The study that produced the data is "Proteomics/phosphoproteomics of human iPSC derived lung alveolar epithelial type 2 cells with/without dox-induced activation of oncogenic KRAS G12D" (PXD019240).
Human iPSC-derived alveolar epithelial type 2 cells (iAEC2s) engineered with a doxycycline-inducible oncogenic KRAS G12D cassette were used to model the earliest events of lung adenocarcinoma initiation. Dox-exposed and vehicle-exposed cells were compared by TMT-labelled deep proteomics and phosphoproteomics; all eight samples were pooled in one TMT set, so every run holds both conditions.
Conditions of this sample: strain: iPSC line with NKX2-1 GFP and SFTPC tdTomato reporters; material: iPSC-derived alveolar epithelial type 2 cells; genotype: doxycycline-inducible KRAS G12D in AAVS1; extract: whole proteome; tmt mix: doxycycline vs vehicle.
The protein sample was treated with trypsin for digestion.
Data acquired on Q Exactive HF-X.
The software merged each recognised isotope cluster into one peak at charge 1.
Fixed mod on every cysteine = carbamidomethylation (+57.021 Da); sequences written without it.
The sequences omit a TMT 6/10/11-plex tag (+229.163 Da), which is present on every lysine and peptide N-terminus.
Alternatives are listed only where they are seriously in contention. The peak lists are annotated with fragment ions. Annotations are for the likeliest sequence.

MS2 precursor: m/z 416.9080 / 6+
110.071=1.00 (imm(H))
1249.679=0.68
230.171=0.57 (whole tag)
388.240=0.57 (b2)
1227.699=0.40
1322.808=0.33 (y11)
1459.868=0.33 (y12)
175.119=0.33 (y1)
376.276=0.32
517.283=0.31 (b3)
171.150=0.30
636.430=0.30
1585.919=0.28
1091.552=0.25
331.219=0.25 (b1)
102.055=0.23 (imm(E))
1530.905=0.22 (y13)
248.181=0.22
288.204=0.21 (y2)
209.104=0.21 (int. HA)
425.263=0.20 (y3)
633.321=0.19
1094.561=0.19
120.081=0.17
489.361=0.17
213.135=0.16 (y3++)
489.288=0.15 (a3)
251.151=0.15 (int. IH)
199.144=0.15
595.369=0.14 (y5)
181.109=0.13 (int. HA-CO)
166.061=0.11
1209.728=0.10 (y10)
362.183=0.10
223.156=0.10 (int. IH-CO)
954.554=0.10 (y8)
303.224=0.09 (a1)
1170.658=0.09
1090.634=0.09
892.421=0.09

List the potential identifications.
TGEAQIHAHLVRPYVGIHLR
Confidence: near certain, 99%